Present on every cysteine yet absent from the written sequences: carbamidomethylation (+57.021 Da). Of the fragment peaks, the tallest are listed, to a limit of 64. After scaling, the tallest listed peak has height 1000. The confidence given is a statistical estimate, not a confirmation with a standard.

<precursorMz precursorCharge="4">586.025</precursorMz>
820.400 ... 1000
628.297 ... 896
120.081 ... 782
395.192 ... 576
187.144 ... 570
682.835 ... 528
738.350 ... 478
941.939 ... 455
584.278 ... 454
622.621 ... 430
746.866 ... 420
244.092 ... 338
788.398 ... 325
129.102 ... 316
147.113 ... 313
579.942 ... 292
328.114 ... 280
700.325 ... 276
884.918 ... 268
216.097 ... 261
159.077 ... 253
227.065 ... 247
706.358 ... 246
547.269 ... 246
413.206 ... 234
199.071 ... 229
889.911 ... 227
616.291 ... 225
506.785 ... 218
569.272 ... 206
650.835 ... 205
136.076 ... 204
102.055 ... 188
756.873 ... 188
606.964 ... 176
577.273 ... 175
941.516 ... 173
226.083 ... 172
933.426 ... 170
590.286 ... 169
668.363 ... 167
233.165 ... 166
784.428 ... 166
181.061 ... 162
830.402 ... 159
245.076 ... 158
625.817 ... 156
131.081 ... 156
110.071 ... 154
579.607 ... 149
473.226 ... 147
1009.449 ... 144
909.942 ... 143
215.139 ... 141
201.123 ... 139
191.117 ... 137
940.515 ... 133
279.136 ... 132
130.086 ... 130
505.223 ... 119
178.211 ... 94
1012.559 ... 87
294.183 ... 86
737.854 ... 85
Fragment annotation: {"147.11": "y1+ +K", "294.18": "y2+ +F", "1009.45": "y8+", "505.22": "y8++", "569.27": "y9++ +K", "625.82": "y10++ +L", "682.84": "y11++ +N", "746.87": "y12++ +Q", "820.40": "y13++ +F", "547.27": "y13+++", "884.92": "y14++ +E", "590.29": "y14+++", "941.94": "y15++ +N", "628.30": "y15+++", "245.08": "b2+ +ED", "129.10": "y1-H2O+", "130.09": "y1-NH3+", "473.23": "y8-CH4SO++", "650.84": "y11-CH4SO++", "737.85": "y12-H2O++", "738.35": "y12-NH3++", "788.40": "y13-CH4SO++", "909.94": "y15-CH4SO++", "933.43": "y15-NH3++", "227.07": "b2-H2O+", "328.11": "b3-H2O+", "102.06": "a1+", "187.14": "internal TI-CO", "215.14": "internal TI", "216.10": "internal NT", "226.08": "internal NE-H2O", "244.09": "internal NE", "110.07": "imm. H", "120.08": "imm. F"}
Plausible peptides:
* EDTINEFQNLKSHM(ox)ENTFK (almost certain)
PTMs: oxidation on M14
Elemental formula: C100H153N27O36S
Calculated mass: 2340.0692 Da
Intensity explained: 62%
Observed mass: 2340.071 Da

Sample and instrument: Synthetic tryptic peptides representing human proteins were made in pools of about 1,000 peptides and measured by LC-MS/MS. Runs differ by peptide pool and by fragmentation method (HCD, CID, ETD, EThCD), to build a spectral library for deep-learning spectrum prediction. Sample conditions: run type: standard; material: synthetic tryptic peptide pool. Fragmentation: HCD; instrument: Orbitrap Fusion ETD. No biological sample was used; the peptides were synthesised.